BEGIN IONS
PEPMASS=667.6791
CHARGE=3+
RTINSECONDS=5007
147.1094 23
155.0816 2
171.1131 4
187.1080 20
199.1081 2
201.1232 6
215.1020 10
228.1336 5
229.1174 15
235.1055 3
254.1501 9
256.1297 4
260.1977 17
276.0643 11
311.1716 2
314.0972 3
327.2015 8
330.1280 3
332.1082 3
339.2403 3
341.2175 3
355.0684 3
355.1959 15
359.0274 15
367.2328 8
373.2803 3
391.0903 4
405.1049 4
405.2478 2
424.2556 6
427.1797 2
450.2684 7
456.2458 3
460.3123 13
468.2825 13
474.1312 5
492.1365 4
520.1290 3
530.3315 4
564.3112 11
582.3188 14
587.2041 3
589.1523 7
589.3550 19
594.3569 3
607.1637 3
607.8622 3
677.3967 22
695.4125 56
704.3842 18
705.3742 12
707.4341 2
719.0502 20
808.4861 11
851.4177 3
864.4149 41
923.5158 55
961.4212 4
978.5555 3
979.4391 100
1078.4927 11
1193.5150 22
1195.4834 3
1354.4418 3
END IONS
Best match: TPGVIGGLLDVDC[+57.0215]DESIIK, 99%
Mods: carbamidomethylation on C13
Molecular formula: C86H145N21O31S
Calculated mass: 2000.0136 Da
Error: +0.9 ppm
Explained intensity: 81%
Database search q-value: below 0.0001
Species: Sordaria macrospora
Residues the ladder does not order: T1-P2, I18-K19
Matched peaks: 155.0816 internal PG, 171.1131 a2+, 187.1080 internal DV-CO, 199.1081 b2+, 201.1232 internal SI, 215.1020 internal DV, 228.1336 a3+, 229.1174 internal LD, 254.1501 internal PGV, 256.1297 b3+, 260.1977 y2+, 276.0643 internal DC[+57.0215], 314.0972 internal DES-H2O, 327.2015 a4+, 330.1280 internal DVD, 332.1082 internal DES, 341.2175 internal IGGL, 355.1959 b4+, 367.2328 internal PGVI, 373.2803 y3+, 391.0903 internal DC[+57.0215]D, 405.1049 internal C[+57.0215]DE, 424.2556 internal PGVIG, 450.2684 b5-H2O+, 460.3123 y4+, 468.2825 b5+, 492.1365 internal C[+57.0215]DES, 564.3112 b7-H2O+, 582.3188 b7+, 589.3550 y5+, 677.3967 b8-H2O+, 695.4125 b8+, 704.3842 y6+, 808.4861 b9+, 864.4149 y7+, 923.5158 b10+, 961.4212 y8-H2O+, 979.4391 y8+, 1078.4927 y9+, 1193.5150 y10+

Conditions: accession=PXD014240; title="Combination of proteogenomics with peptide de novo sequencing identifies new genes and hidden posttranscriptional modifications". Sample organism: Sordaria macrospora. Sample details: strain: R19027 (wild type); genotype: wild type; genome: PRJNA391581; material: mycelium; time: 7 days; medium: BMM liquid medium; method: trypsin digestion, pH 8. The peptides come from proteins digested with trypsin.